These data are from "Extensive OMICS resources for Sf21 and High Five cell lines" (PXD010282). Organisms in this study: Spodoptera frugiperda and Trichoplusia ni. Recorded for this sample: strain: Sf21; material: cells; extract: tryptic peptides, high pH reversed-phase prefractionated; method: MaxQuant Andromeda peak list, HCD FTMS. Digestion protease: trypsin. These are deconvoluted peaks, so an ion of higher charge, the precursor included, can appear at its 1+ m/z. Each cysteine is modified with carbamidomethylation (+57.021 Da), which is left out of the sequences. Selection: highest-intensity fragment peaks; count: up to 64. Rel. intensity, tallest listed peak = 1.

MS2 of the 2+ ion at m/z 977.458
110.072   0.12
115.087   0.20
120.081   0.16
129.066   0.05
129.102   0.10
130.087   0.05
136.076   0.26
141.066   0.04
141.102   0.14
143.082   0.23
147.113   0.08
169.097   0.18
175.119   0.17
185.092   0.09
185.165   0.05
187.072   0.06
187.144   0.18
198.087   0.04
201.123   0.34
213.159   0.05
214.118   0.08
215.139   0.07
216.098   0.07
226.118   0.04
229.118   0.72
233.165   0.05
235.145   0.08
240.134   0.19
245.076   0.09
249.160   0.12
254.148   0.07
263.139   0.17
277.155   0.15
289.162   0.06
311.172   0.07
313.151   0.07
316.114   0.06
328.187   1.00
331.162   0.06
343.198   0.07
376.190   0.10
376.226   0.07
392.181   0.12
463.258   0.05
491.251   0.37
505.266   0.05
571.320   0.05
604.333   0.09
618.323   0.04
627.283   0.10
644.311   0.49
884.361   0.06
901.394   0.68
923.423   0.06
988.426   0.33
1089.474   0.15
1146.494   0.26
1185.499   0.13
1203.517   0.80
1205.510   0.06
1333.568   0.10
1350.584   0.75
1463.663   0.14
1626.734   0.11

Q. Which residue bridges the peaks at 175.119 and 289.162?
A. It works out to 114.043, which fits asparagine (N) (residue mass 114.043).

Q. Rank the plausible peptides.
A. DIVYLFGGTSPCPGNSNR
P(correct): 99%

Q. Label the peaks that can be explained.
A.
120.081 immonium F
136.076 immonium Y
175.119 y1
185.092 int SP
185.165 int IV-CO
198.087 int GGT-H2O
201.123 a2
213.159 int IV
216.098 int GGT
229.118 b2
235.145 int VY-CO
249.160 int YL-CO
263.139 int VY
277.155 int YL
289.162 y2
328.187 b3
376.190 y3
376.226 int IVY
463.258 a4
491.251 b4
604.333 b5
627.283 y6-NH3
644.311 y6
884.361 y8-NH3
901.394 y8
988.426 y9
1089.474 y10
1146.494 y11
1185.499 y12-H2O
1203.517 y12
1333.568 y13-NH3
1350.584 y13
1463.663 y14
1626.734 y15

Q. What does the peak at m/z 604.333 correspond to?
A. m/z 604.333 represents b5, namely the first 5 residues (DIVYL), charge 1+.

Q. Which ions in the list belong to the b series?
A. b2, b3, b4 and b5.